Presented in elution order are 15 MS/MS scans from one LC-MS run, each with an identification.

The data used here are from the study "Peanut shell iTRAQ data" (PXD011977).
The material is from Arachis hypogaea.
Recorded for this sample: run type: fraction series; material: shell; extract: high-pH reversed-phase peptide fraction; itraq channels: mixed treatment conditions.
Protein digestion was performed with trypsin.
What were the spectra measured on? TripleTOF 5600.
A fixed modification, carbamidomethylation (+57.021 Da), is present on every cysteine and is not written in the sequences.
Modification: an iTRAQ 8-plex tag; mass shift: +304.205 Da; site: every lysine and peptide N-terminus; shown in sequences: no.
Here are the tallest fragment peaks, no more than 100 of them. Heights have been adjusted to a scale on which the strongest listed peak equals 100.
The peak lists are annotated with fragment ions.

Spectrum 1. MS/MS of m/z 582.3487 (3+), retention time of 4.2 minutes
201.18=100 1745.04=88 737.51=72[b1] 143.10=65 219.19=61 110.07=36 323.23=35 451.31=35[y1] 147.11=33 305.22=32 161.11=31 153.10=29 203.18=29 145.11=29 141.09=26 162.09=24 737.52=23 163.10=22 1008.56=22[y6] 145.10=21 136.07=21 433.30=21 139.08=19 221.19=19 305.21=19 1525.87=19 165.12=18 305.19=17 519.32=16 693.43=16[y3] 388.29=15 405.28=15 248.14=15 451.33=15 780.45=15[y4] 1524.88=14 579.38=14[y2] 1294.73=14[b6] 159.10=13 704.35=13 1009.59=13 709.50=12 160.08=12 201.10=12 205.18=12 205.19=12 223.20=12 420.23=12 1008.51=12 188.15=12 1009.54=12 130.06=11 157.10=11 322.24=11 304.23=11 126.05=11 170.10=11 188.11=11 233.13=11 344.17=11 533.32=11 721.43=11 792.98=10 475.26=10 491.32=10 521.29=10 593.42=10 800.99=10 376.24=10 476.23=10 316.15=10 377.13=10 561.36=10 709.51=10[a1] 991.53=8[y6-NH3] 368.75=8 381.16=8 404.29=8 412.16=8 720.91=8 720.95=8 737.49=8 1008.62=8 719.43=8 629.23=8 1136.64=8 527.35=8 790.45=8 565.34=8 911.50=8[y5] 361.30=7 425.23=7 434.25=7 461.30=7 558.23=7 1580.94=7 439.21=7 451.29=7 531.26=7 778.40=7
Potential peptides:
1. KPMSNQK (confidence 0.90)
Modified residues: only the fixed ones
Molecular formula: C55[13C]21H133N20[15N]3O20S
Error: -10.9 ppm
Intensity explained: 12%

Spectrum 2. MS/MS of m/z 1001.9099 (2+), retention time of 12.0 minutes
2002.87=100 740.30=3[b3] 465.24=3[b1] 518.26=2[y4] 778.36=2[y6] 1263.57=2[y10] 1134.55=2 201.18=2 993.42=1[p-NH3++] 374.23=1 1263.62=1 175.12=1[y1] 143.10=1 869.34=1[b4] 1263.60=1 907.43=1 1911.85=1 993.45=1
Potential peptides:
1. CCDELNEMENTQR (confidence 0.90)
Modified residues: only the fixed ones
Molecular formula: C70[13C]7H127N24[15N]O31S3
Error: -22.2 ppm
Intensity explained: 13%

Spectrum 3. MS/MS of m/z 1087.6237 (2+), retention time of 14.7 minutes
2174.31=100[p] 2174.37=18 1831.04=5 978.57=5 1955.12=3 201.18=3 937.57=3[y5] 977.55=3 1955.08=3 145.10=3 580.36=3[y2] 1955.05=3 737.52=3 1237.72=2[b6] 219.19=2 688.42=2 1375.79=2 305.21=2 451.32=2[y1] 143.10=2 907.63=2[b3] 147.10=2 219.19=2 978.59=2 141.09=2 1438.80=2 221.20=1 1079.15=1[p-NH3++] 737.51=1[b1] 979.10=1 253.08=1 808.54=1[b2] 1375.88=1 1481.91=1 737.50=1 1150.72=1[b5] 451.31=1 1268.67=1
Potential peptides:
1. KAVENSPFLEK (confidence 0.90)
Modified residues: only the fixed ones
Molecular formula: C78[13C]21H164N23[15N]3O27
Error: -25.1 ppm
Intensity explained: 60%

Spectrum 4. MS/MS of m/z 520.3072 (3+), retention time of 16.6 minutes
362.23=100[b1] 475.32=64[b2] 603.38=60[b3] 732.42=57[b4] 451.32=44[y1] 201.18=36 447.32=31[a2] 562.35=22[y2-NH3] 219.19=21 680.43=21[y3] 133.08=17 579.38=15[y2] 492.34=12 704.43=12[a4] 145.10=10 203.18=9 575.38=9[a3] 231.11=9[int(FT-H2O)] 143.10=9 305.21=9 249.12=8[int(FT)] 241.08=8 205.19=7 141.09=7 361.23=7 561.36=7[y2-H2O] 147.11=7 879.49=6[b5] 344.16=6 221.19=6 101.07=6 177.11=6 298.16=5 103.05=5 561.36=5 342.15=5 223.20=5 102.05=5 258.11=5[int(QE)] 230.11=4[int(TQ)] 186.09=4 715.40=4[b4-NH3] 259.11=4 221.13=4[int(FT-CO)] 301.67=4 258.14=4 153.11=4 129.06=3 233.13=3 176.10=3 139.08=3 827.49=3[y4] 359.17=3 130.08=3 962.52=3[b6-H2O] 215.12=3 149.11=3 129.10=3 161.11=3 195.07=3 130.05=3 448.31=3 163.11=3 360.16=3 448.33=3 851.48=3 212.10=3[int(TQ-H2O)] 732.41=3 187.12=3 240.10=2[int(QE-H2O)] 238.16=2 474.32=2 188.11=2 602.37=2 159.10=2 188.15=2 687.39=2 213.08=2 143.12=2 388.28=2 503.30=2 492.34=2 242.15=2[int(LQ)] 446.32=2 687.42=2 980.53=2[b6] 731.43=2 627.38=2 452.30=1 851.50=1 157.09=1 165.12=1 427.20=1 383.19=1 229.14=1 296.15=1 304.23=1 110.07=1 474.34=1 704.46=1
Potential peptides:
1. GLQEFTQK (confidence 0.99)
Modified residues: only the fixed ones
Molecular formula: C56[13C]14H115N17[15N]2O20
Error: +1.4 ppm
Intensity explained: 60%

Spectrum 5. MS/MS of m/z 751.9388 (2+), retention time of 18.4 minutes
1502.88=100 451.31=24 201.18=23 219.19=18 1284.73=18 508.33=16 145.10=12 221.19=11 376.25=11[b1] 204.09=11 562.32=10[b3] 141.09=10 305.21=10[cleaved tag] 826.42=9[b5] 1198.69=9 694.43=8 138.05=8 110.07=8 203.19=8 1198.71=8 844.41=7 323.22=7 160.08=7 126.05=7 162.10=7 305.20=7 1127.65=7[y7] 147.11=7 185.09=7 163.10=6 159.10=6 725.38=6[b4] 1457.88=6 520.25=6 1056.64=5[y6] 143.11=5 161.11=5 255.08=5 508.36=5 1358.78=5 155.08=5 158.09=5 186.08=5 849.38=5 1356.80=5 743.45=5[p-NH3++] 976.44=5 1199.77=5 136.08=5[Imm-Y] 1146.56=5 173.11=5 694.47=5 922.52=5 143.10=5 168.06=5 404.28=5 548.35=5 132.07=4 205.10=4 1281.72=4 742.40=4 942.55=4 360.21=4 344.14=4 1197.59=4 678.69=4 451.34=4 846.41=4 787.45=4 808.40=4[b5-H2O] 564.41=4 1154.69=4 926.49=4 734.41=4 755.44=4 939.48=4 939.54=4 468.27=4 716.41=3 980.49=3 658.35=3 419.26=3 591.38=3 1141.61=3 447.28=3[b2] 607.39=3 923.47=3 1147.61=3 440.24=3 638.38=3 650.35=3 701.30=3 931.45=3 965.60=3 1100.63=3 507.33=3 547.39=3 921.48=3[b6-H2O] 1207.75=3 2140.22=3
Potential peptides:
1. AADYTLIK (confidence 0.90)
Modified residues: only the fixed ones
Molecular formula: C55[13C]14H115N15[15N]2O19
Error: -22.3 ppm
Intensity explained: 11%

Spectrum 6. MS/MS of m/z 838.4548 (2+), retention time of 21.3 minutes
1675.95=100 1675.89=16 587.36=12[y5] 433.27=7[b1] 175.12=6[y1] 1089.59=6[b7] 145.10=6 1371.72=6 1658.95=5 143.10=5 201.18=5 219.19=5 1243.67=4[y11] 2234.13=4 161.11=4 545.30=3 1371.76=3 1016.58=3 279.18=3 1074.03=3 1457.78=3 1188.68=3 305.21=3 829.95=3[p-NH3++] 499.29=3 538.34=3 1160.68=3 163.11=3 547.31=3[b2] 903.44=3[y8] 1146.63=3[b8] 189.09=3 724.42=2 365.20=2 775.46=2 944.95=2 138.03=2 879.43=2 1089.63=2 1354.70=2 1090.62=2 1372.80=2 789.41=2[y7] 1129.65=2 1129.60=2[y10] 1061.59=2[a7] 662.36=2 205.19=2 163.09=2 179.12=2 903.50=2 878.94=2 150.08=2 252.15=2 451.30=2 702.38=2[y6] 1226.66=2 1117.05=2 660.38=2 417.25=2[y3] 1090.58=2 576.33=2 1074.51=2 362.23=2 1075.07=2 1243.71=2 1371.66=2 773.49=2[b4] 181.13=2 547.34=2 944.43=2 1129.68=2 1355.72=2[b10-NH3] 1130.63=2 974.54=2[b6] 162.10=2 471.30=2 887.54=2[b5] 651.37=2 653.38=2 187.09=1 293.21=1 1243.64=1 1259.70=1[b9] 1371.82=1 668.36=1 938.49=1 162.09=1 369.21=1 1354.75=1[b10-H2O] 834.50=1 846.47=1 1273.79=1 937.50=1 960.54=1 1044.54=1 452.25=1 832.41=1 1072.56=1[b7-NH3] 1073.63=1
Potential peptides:
1. QNLINSDGIIER (confidence 0.99)
Modified residues: only the fixed ones
Molecular formula: C64[13C]7H122N21[15N]O24
Error: -15.3 ppm
Intensity explained: 19%

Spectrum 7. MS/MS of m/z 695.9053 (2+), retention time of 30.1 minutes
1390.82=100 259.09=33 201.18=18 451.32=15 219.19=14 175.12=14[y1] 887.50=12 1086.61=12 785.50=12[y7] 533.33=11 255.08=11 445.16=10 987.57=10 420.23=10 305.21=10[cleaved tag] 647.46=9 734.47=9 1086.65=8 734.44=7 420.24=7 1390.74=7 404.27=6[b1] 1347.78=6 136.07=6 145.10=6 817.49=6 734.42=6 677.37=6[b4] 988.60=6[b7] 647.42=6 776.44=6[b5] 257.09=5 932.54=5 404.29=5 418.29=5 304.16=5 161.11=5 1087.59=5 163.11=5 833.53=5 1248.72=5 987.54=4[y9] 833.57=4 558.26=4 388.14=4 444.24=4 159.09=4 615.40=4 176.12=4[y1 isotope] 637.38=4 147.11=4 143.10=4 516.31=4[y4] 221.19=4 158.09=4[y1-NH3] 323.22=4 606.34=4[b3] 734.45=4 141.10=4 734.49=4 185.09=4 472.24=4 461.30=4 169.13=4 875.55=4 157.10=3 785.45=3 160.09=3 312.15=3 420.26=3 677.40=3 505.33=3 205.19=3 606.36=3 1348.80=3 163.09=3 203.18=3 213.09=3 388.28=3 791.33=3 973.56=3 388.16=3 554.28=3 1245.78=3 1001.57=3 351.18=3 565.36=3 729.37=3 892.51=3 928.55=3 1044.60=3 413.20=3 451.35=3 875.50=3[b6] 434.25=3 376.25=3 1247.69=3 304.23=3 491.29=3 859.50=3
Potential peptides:
1. VSDAVVLIDR (confidence 0.90)
Modified residues: only the fixed ones
Molecular formula: C54[13C]7H107N16[15N]O19
Error: -12.5 ppm
Intensity explained: 13%

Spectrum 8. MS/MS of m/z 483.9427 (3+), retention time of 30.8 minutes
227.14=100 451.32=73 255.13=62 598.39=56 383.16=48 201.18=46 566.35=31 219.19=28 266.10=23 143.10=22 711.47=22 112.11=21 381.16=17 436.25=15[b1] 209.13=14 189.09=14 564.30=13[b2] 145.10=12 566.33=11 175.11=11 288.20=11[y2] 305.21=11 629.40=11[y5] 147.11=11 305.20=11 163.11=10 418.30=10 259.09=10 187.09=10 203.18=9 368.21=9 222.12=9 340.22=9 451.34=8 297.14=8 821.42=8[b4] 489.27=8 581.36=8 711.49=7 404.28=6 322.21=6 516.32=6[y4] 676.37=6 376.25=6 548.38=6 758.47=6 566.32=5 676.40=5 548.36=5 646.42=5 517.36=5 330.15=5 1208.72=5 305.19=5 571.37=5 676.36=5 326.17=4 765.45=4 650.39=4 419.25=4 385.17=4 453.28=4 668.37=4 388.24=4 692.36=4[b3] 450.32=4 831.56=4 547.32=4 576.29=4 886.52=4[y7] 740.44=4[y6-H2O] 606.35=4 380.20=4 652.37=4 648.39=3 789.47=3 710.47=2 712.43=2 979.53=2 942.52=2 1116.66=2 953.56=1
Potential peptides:
1. MQQEILDLR (confidence 0.90)
Modified residues: only the fixed ones
Molecular formula: C55[13C]7H108N17[15N]O19S
Error: +6.8 ppm
Intensity explained: 8%

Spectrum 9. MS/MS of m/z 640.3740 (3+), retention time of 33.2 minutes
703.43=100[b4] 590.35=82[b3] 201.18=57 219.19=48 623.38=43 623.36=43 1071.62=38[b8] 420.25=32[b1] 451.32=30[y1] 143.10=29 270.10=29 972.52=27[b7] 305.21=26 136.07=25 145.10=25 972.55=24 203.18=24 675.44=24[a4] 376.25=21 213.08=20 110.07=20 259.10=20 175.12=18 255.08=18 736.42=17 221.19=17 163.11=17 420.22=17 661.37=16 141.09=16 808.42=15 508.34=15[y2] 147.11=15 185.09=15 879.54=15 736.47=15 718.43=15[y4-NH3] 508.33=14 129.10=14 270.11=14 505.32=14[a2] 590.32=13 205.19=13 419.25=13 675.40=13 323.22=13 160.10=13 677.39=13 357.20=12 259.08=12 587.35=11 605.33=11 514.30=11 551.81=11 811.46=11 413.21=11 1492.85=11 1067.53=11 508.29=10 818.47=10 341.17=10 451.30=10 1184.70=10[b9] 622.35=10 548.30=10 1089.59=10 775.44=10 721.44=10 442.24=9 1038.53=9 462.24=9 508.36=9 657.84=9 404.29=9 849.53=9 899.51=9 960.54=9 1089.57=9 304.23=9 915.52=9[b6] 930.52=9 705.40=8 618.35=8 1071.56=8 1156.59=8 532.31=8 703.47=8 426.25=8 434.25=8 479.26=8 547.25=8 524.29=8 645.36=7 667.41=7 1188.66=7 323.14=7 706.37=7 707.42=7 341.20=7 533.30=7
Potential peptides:
1. DLGIPDGVLINGK (confidence 0.90)
2. DIGIPDGVLINGK (confidence 0.10)
Modified residues: only the fixed ones
Molecular formula: C72[13C]14H147N21[15N]2O25
Error: -18.1 ppm
Intensity explained: 24%

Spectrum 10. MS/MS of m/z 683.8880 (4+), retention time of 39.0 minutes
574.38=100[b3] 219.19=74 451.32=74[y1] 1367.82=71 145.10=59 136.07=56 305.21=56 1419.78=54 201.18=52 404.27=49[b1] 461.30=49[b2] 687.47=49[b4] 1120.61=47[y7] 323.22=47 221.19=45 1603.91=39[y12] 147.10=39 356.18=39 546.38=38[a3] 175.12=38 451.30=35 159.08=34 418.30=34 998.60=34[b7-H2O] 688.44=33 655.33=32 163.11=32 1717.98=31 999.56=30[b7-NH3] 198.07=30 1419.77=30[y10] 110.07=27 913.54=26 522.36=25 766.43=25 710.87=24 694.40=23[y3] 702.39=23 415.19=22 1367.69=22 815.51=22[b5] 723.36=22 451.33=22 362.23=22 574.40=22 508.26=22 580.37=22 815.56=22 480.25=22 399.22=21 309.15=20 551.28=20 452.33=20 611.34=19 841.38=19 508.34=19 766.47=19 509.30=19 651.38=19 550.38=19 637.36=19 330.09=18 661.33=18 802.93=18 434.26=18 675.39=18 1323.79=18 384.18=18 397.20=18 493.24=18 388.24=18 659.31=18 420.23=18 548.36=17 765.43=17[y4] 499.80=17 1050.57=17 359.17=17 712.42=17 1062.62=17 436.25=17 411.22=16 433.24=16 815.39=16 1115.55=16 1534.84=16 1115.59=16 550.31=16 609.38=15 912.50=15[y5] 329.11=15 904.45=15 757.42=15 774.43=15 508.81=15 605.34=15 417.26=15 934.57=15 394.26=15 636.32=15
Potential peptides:
1. VGLIQNSIALPTTAHFADQK (confidence 0.99)
Modified residues: only the fixed ones
Molecular formula: C109[13C]14H202N32[15N]2O35
Error: -9.3 ppm
Intensity explained: 23%

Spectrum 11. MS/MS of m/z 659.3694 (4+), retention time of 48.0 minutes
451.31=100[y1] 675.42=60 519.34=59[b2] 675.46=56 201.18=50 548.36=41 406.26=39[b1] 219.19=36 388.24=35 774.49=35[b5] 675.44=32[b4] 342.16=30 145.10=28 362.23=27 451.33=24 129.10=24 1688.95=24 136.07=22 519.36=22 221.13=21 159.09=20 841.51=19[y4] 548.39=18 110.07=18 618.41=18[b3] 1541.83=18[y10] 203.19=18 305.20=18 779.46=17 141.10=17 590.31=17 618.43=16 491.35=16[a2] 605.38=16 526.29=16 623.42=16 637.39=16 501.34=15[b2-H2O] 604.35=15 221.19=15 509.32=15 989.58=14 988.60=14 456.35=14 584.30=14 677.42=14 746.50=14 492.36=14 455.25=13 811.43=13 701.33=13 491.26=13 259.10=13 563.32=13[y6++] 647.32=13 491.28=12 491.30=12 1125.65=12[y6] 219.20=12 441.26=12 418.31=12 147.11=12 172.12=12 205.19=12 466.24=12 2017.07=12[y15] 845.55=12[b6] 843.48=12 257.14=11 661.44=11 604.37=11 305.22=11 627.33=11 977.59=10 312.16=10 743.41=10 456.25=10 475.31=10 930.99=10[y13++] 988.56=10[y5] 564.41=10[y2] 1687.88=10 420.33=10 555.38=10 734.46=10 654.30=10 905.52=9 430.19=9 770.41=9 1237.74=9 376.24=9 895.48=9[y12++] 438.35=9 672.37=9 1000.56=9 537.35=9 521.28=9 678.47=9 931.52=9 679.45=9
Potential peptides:
1. TLVGVATFDSTIHFYNLK (confidence 0.99)
Modified residues: only the fixed ones
Molecular formula: C109[13C]14H192N28[15N]2O33
Error: -7.3 ppm
Intensity explained: 25%

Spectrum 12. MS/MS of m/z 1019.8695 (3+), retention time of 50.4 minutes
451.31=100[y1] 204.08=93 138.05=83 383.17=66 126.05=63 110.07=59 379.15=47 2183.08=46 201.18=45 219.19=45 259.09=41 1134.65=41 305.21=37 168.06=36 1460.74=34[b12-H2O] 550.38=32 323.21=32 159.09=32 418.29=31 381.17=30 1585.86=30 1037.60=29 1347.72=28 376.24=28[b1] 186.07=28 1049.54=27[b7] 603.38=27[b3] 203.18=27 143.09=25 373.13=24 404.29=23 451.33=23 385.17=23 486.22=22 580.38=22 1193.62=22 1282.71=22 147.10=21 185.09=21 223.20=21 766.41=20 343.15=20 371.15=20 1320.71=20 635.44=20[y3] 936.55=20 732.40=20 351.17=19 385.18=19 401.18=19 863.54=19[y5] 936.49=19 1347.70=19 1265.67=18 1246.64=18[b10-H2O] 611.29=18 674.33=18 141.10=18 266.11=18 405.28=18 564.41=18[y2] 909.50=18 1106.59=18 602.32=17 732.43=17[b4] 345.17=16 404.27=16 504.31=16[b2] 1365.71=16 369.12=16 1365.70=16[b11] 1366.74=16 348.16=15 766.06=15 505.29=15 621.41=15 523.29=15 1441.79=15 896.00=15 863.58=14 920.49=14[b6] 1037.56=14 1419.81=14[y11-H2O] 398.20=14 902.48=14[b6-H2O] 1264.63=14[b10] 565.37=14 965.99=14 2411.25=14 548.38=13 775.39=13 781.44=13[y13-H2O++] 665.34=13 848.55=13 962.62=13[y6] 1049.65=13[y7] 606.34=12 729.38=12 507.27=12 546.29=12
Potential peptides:
1. AQVESTEGSATIAATSAESVVEALK (confidence 0.99)
Modified residues: only the fixed ones
Molecular formula: C116[13C]14H221N33[15N]2O48
Error: -15.4 ppm
Intensity explained: 18%

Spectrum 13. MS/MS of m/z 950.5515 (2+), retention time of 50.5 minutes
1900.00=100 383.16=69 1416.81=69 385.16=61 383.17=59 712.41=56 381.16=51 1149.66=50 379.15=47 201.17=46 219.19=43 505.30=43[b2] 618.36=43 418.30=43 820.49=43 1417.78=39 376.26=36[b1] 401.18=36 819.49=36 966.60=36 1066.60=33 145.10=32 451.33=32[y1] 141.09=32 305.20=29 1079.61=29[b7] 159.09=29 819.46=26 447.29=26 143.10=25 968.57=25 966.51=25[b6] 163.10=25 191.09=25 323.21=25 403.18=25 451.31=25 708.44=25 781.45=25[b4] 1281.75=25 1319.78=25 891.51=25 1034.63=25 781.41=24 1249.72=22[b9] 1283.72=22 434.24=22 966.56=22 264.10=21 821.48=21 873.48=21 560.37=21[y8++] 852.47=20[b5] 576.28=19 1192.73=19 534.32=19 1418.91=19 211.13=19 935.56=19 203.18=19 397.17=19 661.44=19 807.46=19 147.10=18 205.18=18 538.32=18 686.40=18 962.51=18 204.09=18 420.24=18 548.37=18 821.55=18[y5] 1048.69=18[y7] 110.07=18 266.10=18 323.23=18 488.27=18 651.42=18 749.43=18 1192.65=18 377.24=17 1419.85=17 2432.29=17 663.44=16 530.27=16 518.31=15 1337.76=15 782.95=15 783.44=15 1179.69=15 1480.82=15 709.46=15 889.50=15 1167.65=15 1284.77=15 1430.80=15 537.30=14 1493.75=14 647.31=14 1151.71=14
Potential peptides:
1. AEIYANLLGSLK (confidence 0.90)
Modified residues: only the fixed ones
Molecular formula: C73[13C]14H146N20[15N]2O24
Error: -21.4 ppm
Intensity explained: 11%

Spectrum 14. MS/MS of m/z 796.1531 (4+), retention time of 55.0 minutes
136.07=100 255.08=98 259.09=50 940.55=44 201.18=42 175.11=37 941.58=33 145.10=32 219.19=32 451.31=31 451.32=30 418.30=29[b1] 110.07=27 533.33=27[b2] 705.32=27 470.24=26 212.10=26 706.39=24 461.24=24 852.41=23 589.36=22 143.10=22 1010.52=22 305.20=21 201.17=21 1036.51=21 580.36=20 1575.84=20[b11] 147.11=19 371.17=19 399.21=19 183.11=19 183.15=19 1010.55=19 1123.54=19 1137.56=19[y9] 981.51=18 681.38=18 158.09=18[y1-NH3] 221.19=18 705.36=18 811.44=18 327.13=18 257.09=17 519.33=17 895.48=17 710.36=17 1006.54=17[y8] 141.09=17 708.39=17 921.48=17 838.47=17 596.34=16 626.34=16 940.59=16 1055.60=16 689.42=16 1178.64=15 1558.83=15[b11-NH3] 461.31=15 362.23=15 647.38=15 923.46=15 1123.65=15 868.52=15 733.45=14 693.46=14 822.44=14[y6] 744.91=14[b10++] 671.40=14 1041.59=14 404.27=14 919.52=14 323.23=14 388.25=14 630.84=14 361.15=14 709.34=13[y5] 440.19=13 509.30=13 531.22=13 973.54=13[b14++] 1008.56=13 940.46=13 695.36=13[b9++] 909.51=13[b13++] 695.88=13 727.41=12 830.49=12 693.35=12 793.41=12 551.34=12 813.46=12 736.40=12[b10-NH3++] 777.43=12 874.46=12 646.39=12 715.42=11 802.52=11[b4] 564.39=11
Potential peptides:
1. LDLRDESQQVSLEQVMSPIMQQFR (confidence 0.90)
Modified residues: only the fixed ones
Molecular formula: C129[13C]7H225N38[15N]O44S2
Error: -12.0 ppm
Intensity explained: 12%

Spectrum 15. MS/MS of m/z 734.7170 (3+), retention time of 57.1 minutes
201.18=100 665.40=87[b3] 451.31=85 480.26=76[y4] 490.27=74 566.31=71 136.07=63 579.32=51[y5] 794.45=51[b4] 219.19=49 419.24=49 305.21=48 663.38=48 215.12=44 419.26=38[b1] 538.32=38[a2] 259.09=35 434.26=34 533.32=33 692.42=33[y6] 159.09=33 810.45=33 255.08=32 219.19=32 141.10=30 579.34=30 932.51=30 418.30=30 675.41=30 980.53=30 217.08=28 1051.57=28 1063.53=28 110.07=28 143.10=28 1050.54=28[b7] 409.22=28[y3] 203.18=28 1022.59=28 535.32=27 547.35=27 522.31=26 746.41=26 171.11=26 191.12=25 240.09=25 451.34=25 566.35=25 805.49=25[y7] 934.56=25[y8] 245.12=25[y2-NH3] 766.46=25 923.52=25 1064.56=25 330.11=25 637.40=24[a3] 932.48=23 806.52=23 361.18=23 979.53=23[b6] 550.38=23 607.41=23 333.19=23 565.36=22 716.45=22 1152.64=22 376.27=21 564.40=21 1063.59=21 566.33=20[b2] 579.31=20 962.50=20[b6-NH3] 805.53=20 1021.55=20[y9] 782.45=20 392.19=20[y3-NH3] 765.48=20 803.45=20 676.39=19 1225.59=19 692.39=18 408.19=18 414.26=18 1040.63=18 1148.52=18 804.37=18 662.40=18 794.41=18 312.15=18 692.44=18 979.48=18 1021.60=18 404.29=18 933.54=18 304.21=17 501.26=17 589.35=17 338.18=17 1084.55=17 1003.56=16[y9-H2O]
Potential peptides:
1. NFVEQGAMSELIVAFSR (confidence 0.99)
Modified residues: only the fixed ones
Molecular formula: C91[13C]7H156N25[15N]O29S
Error: -7.5 ppm
Intensity explained: 22%
Probably co-isolated: EIQAGEMVEFASGVK (3+), giving 547.35 (b2), 607.41 (y3), 675.41 (b3), 765.48 (y5), 932.51 (b6)